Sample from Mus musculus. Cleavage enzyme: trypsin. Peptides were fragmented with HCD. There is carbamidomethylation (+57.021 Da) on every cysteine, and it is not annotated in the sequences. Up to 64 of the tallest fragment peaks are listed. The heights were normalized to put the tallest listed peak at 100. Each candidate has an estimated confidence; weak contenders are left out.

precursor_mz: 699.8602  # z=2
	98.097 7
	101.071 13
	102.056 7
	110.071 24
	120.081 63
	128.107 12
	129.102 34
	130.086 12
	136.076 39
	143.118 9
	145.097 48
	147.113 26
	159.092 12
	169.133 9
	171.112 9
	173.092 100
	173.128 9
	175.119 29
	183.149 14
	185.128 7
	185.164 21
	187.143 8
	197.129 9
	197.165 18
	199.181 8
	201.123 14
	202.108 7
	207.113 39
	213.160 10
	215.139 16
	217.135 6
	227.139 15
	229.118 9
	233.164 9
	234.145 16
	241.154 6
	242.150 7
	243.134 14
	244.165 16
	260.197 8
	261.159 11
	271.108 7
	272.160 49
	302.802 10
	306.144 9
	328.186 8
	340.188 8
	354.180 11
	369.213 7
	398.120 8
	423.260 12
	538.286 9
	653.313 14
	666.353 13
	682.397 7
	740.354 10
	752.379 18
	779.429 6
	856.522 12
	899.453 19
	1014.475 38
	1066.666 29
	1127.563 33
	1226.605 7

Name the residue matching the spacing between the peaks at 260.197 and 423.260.
The match is tyrosine (Y): gap 163.063, residue mass 163.063.

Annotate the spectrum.
147.113 -> y1; 260.197 -> y2; 423.260 -> y3; 538.286 -> y4; 653.313 -> y5; 752.379 -> y6; 899.453 -> y7; 1014.475 -> y8; 1127.563 -> y9; 173.092 -> b2; 272.160 -> b3; 129.102 -> y1-H2O; 130.086 -> y1-NH3; 145.097 -> a2; 244.165 -> a3; 143.118 -> internal AV-CO; 171.112 -> internal AV; 185.164 -> internal VL-CO; 201.123 -> internal LD-CO; 213.160 -> internal VL; 229.118 -> internal LD; 328.186 -> internal VLD; 120.081 -> Imm-F; 136.076 -> Imm-Y

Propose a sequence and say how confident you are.
TAVLDFVDDYLK (99%)

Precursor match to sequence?
The error is -1.4 ppm relative to the theoretical m/z of 699.8612.

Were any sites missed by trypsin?
The peptide contains none.

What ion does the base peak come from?
m/z 173.092 is identified as b2, representing the first 2 residues (TA), charge 1+.